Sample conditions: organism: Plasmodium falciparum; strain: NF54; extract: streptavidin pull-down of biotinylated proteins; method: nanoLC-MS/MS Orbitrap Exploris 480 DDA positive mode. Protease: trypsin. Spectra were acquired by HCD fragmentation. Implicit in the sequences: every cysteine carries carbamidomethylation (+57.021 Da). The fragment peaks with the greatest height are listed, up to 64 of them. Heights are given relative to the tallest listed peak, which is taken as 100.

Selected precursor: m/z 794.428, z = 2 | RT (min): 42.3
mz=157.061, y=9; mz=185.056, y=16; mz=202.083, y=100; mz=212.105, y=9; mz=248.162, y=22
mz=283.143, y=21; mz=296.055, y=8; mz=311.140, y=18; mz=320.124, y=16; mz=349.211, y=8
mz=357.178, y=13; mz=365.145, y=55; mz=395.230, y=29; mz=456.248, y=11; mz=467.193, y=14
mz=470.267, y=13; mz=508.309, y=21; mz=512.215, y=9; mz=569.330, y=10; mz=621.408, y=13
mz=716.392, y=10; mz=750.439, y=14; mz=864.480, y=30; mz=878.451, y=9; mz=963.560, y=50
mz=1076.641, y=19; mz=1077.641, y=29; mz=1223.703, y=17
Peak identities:
| m/z | ion |
|---|---|
| 248.162 | y2 |
| 395.230 | y3 |
| 508.309 | y4 |
| 621.408 | y5 |
| 750.439 | y6 |
| 864.480 | y7 |
| 963.560 | y8 |
| 1076.641 | y9 |
| 1223.703 | y10 |
| 202.083 | b2 |
| 365.145 | b3 |
| 512.215 | b4 |
| 185.056 | b2-NH3 |
| 283.143 | int(YF-CO) |
| 311.140 | int(YF) |
| 357.178 | int(NEL) |
| 456.248 | int(IVNE) |
ID: SNYFIVNELLFTK
Confidence: almost certain, 99%
Mods: none
Cleavages seen: 10 of 12
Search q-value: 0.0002
Order taken from the database: S1-N2, T12-K13